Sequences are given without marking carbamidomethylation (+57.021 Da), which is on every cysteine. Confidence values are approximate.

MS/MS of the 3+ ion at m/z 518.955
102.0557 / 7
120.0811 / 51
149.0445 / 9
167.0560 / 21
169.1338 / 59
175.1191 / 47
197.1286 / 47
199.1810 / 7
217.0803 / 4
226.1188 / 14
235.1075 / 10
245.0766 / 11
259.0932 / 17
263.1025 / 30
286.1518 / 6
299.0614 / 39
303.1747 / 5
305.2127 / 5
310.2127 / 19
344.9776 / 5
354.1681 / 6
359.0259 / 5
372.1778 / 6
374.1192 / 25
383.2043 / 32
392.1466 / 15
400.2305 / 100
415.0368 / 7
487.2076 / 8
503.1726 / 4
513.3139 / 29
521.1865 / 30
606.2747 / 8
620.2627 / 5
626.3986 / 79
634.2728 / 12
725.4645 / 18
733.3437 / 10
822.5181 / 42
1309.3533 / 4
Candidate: FDEEIVPVLIPQR (almost certain, 99%)
Formula: C72H115N17O21
Calculated monoisotopic mass: 1553.8453 Da
Bonds covered: 11 of 12
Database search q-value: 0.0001
Protein match: Acetyl-CoA acetyltransferase (phaA, P14611)
Location: 195-207
Species: Cupriavidus necator
Observed mass: 1553.843 Da
Order taken from the database: F1-D2
Explained peaks:
- y3, 400.2305
- y5, 626.3986
- internal VP-CO, 169.1338
- imm. F, 120.0811
- y1, 175.1191
- internal VP, 197.1286
- y7, 822.5181
- y3-NH3, 383.2043
- b2, 263.1025
- b4, 521.1865
- y4, 513.3139
- internal DEE, 374.1192
- internal IVP, 310.2127
- y6, 725.4645
- internal EE, 259.0932
- b3, 392.1466
- internal PQ, 226.1188
- b5, 634.2728
- internal DE, 245.0766
- b6, 733.3437
- a2, 235.1075
- a5, 606.2747
- imm. E, 102.0557
- internal EEI, 372.1778
- y2-NH3, 286.1518
- internal EEI-H2O, 354.1681
- y2, 303.1747
- b4-H2O, 503.1726
- internal DE-CO, 217.0803

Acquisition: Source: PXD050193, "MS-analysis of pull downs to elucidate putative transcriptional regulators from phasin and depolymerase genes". Sample origin: Cupriavidus necator H16. The sample: strain: Re2058/pCB113 (derived from H16); material: promoter pull-down eluate from crude protein extract; medium: mineral salts medium with canola oil and urea; treatment: promoter DNA pull-down. Protein cleavage by trypsin. Tandem mass spectra were obtained on Q Exactive HF. These are deconvoluted peaks, so an ion of higher charge, the precursor included, can appear at its 1+ m/z.